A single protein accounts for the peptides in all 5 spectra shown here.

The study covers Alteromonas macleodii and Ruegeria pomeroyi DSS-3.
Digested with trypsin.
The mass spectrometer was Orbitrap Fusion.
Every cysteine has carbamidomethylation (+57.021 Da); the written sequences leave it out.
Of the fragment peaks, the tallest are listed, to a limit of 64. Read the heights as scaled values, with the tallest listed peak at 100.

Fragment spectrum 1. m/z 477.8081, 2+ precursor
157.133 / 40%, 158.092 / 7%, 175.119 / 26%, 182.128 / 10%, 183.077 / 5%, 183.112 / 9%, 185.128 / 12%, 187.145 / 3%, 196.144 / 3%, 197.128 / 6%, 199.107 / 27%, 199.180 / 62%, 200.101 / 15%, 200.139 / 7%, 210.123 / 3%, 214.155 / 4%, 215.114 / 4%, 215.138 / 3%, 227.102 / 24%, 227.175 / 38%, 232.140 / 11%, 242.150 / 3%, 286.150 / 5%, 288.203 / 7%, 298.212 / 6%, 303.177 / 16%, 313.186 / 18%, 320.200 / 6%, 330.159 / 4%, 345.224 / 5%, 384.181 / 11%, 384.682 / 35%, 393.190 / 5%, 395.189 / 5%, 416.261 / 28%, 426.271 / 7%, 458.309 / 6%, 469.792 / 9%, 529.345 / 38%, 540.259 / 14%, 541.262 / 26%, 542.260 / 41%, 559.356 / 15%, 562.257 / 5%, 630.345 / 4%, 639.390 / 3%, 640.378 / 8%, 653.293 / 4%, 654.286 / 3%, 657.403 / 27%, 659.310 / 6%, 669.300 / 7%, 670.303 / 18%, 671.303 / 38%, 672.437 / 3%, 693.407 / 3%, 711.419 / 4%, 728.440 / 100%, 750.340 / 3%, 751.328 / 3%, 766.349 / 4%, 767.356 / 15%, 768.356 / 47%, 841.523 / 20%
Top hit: ILAQLIAGR
Conf.: 0.99
Matched peaks:
m/z 157.133: int. LA-CO
m/z 158.092: y1-NH3
m/z 175.119: y1
m/z 185.128: int. LA
m/z 199.180: a2
m/z 200.101: int. AQ
m/z 214.155: int. QL-CO
m/z 215.114: y2-NH3
m/z 227.175: b2
m/z 232.140: y2
m/z 242.150: int. QL
m/z 286.150: y3-NH3
m/z 298.212: b3
m/z 303.177: y3
m/z 313.186: int. LAQ
m/z 416.261: y4
m/z 426.271: b4
m/z 529.345: y5
m/z 640.378: y6-NH3
m/z 657.403: y6
m/z 711.419: y7-NH3
m/z 728.440: y7
m/z 841.523: y8
Probably co-isolated: QVGLTLIGR [z=2] - y3 345.224, y4 458.309, y5 559.356, y6 672.437

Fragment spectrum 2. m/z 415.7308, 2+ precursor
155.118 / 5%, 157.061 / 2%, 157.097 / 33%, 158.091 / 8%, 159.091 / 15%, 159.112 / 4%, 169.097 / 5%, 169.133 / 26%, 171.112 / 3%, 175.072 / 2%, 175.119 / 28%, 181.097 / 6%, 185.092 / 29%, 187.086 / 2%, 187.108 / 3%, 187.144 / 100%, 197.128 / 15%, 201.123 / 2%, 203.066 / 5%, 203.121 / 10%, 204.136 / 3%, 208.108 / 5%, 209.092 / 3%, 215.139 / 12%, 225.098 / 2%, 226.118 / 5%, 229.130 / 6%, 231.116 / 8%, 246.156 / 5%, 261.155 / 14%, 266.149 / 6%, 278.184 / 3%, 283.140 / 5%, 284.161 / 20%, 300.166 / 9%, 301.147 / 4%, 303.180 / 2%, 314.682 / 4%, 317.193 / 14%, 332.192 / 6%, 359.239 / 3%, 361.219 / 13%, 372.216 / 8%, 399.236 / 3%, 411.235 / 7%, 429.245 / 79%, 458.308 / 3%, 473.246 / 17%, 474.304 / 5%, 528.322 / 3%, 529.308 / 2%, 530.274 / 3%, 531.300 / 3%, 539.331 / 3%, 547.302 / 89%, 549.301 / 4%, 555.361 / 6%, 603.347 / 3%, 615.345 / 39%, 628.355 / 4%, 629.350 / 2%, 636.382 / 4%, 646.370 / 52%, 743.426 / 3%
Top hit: SPVMVAAR
Conf.: 0.99
Matched peaks:
m/z 157.097: a2
m/z 158.091: y1-NH3
m/z 175.119: y1
m/z 185.092: b2
m/z 229.130: y2-NH3
m/z 246.156: y2
m/z 266.149: b3-H2O
m/z 284.161: b3
m/z 300.166: y3-NH3
m/z 317.193: y3
m/z 372.216: y7++
m/z 399.236: y4-NH3
m/z 530.274: y5-NH3
m/z 547.302: y5
m/z 646.370: y6
m/z 743.426: y7
Probably co-isolated: TISVPAGGK [z=2] - y2 204.136, b2 215.139, y3 261.155, y4 332.192, y5 429.245, y7 615.345

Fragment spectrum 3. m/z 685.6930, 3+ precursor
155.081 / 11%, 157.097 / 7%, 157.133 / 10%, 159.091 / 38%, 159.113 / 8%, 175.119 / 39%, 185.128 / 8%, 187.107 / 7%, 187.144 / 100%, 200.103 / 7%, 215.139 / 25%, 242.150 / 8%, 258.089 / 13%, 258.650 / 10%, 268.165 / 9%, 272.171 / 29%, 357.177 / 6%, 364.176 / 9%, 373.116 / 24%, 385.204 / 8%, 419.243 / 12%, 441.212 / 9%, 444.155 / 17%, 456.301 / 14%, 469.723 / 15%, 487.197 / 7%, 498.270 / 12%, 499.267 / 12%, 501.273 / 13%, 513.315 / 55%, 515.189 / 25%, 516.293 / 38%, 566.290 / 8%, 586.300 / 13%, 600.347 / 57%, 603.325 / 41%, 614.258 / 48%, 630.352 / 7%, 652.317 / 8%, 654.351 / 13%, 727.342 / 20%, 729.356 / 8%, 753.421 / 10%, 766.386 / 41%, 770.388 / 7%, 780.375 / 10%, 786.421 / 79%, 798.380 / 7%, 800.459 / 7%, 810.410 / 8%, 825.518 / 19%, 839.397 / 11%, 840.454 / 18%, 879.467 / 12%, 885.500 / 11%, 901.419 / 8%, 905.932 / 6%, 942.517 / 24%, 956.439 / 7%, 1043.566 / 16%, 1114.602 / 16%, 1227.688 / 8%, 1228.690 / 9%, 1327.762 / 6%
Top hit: TIPCDAAVIATGVWSGPLAR
Conf.: 0.99
Matched peaks:
m/z 155.081: int. GP
m/z 157.097: int. GV
m/z 157.133: int. IA-CO
m/z 159.091: imm(W)
m/z 175.119: y1
m/z 185.128: int. IA
m/z 187.144: a2
m/z 215.139: b2
m/z 242.150: int. AAV
m/z 258.089: int. PC
m/z 268.165: int. GPL
m/z 357.177: int. DAAV
m/z 373.116: int. PCD
m/z 385.204: y7-NH3++
m/z 444.155: int. PCDA
m/z 513.315: y5
m/z 515.189: int. PCDAA
m/z 600.347: y6
m/z 614.258: int. PCDAAV
m/z 786.421: y7
m/z 885.500: y8
m/z 942.517: y9
m/z 1043.566: y10
m/z 1114.602: y11
m/z 1227.688: y12
m/z 1228.690: y12 13C

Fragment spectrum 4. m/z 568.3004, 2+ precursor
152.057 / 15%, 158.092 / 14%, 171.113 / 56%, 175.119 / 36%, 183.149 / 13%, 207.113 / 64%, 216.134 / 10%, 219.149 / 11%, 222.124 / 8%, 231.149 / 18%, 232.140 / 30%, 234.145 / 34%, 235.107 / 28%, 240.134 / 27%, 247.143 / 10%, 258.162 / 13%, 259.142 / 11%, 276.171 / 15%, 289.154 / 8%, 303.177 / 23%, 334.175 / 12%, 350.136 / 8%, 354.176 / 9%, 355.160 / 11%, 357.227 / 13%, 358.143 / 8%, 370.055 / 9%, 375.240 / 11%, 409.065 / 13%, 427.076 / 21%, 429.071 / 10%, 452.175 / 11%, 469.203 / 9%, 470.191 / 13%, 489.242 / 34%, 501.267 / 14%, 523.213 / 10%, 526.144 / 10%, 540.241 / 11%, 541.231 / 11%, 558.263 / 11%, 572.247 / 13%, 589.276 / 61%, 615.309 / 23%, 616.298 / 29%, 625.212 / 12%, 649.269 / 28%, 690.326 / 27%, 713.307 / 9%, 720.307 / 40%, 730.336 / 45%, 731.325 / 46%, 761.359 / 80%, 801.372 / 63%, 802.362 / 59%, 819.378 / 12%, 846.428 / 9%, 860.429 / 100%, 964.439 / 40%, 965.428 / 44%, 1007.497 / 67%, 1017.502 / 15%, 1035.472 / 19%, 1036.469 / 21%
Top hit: KFVATPMEGR
Conf.: 0.99
Matched peaks:
m/z 158.092: y1-NH3
m/z 175.119: y1
m/z 232.140: y2
m/z 258.162: b2-H2O
m/z 259.142: b2-NH3
m/z 276.171: b2
m/z 357.227: b3-H2O
m/z 358.143: int. PME
m/z 375.240: b3
m/z 572.247: y5-NH3
m/z 589.276: y5
m/z 690.326: y6
m/z 761.359: y7
m/z 860.429: y8
m/z 1007.497: y9

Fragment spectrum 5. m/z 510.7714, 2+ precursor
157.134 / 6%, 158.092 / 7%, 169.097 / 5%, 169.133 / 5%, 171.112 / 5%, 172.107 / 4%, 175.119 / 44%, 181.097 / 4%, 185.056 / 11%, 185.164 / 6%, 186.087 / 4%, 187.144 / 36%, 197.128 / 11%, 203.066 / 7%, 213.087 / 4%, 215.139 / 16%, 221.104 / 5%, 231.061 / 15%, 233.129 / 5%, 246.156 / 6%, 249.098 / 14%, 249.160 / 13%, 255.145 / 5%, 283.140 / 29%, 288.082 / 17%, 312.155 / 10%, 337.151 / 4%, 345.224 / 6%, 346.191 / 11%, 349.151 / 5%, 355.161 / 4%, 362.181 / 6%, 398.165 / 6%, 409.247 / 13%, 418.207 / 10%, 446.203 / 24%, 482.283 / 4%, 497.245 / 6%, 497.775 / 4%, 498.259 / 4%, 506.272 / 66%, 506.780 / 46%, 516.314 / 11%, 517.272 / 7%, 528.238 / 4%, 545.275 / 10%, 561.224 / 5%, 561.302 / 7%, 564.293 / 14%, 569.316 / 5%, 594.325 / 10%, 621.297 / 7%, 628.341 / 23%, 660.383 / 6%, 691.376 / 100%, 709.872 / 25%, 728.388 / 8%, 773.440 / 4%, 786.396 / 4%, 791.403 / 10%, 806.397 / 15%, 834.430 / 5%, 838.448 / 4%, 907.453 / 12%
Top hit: ITDPGQYVK
Conf.: 0.99
Matched peaks:
m/z 187.144: a2
m/z 197.128: b2-H2O
m/z 215.139: b2
m/z 283.140: int. PGQ
m/z 312.155: b3-H2O
m/z 346.191: y6++
m/z 349.151: int. GQY
m/z 398.165: int. DPGQ
m/z 409.247: y3
m/z 446.203: int. PGQY
m/z 545.275: int. PGQYV
m/z 594.325: y5
m/z 691.376: y6
m/z 806.397: y7
m/z 907.453: y8

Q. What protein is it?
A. Oxidoreductase, FAD-binding protein (SPO3666, Q5LM97, Ruegeria pomeroyi).

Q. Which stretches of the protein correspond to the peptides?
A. ITDPGQYVK (199-207), TIPCDAAVIATGVWSGPLAR (244-263), SPVMVAAR (290-297), KFVATPMEGR (298-307), ILAQLIAGR (393-401).

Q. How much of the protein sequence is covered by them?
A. Covered: 56 of 421 residues = 13%.